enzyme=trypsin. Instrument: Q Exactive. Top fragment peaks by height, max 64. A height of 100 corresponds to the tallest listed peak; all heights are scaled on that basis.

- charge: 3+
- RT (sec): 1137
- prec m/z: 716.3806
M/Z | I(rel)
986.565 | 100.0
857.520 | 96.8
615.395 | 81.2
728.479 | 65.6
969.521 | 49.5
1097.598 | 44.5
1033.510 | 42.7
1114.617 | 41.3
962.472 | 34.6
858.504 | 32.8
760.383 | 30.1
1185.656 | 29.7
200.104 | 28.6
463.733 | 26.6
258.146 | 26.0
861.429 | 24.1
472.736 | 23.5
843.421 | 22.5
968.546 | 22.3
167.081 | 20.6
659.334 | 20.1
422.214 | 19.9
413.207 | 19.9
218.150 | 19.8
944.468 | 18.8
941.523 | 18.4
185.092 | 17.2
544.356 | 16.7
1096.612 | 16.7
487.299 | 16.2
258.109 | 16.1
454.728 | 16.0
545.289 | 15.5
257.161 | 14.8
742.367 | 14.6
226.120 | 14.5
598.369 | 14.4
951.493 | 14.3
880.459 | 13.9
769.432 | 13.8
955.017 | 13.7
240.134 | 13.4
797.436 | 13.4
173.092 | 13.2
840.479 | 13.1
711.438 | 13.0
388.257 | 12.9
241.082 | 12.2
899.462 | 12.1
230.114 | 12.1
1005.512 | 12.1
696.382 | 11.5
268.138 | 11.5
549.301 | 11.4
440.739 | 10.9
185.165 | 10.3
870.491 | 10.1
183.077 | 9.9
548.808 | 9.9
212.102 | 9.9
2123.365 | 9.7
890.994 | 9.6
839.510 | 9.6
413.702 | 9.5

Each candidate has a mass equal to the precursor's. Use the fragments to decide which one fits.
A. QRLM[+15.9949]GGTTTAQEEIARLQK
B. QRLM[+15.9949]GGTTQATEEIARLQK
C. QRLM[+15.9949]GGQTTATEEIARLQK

A (QRLM[+15.9949]GGTTTAQEEIARLQK).

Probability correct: 90%
Alternatives: RQLM[+15.9949]GGTTTAQEEIARLQK (confidence 10%)
Marked peaks for the leading candidate:
internal-TA	173.092
internal-AQ	200.104
internal-QE-CO	230.114
y_2-H2O	257.161
internal-QE	258.109
y_2-NH3	258.146
b_2-NH3	268.138
y_3	388.257
b_8-H2O++	422.214
b_9-H2O++	472.736
y_4	544.356
b_4	545.289
y_9-H2O++	548.808
y_9-NH3++	549.301
y_5-NH3	598.369
y_5	615.395
b_6	659.334
b_7-CH4SO	696.382
y_6	728.479
b_7-H2O	742.367
b_7	760.383
y_7-H2O	839.510
y_7-NH3	840.479
b_8-H2O	843.421
y_7	857.520
b_8	861.429
b_9-H2O	944.468
b_9	962.472
y_8-H2O	968.546
y_8-NH3	969.521
y_8	986.565
a_10	1005.512
b_10	1033.510
y_9-H2O	1096.612
y_9-NH3	1097.598
y_9	1114.617
y_10	1185.656